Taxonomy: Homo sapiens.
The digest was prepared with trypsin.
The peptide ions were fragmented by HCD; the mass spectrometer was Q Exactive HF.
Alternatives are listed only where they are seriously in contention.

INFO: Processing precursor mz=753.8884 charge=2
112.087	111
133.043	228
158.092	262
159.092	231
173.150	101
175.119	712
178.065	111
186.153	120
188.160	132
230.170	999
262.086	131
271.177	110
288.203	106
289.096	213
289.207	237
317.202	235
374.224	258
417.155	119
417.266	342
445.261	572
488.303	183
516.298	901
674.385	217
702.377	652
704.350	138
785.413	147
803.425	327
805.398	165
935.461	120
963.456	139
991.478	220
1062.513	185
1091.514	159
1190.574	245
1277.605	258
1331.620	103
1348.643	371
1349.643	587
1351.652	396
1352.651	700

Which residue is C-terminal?
The residue is arginine (R).

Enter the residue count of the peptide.
11 residues in total.

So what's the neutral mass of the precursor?
1505.762 Da, where the mass equals 2 times (m/z − 1.00728).

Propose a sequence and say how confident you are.
(tmt)-SGAAWTC(cam)QQLR
ID confidence: 99%

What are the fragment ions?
{"230.170": "tag ion", "516.298": "b_4", "175.119": "y_1", "702.377": "b_5", "445.261": "b_3", "417.266": "a_3", "803.425": "b_6", "158.092": "y_1-NH3", "374.224": "b_2", "1190.574": "y_10", "289.207": "a_1", "317.202": "b_1", "159.092": "imm(W)", "133.043": "imm(C(cam))", "991.478": "y_7", "674.385": "a_5", "289.096": "int(C(cam)Q)", "1062.513": "y_8", "488.303": "a_4", "805.398": "y_6", "1091.514": "b_8", "785.413": "b_6-H2O", "963.456": "b_7", "704.350": "y_5", "262.086": "int(TC(cam))", "935.461": "a_7", "417.155": "int(C(cam)QQ)", "112.087": "imm(R-NH3)", "271.177": "y_2-NH3", "288.203": "y_2"}